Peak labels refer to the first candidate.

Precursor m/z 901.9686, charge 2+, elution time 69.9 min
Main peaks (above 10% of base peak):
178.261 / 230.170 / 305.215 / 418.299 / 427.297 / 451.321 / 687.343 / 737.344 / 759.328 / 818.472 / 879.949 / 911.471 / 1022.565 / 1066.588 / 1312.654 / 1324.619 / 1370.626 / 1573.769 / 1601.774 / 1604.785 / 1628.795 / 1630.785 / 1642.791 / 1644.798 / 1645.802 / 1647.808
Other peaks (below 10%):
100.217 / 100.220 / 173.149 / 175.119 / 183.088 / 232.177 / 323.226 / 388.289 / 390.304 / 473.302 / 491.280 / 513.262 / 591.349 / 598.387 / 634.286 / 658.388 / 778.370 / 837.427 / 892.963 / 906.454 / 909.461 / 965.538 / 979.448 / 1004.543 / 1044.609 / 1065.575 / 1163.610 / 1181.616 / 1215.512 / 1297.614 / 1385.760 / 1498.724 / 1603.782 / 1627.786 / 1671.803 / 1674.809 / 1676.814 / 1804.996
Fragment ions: -
Best candidate: no reliable match
Neutral mass: 1801.923 Da

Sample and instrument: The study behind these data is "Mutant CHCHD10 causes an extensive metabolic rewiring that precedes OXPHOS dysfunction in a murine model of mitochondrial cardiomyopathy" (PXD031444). Sample source (organism): Mus musculus. The sample: material: heart. Digested with trypsin. The instrument was Orbitrap Fusion Lumos, and the fragmentation method was HCD.